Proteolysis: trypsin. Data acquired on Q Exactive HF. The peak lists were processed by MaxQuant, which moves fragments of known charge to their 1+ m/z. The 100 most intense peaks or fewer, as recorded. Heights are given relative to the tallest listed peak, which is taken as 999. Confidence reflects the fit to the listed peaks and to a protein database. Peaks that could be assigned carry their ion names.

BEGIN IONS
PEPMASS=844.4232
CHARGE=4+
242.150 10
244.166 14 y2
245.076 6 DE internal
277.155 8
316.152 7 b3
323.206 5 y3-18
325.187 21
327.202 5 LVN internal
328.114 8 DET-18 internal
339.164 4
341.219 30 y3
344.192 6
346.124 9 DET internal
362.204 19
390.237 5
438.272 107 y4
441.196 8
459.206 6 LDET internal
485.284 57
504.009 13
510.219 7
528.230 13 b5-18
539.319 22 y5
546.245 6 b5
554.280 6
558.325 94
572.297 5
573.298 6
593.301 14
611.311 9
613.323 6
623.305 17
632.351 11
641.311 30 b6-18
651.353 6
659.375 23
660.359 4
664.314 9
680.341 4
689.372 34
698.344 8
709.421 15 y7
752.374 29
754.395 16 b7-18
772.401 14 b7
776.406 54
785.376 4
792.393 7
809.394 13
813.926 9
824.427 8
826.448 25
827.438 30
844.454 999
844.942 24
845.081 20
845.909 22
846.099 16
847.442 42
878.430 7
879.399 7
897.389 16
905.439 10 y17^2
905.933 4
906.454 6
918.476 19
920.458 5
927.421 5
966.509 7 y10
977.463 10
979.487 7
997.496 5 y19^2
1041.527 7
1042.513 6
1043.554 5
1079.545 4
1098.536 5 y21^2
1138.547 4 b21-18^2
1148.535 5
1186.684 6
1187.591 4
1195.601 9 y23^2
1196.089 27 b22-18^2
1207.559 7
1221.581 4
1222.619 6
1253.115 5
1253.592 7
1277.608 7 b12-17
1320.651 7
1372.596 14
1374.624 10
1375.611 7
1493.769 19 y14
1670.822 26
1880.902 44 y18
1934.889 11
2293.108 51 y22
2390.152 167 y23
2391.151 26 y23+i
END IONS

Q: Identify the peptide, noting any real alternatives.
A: SLDETLLVNPPDSLASNDQRQDAADGITPPPK
Certainty: near certain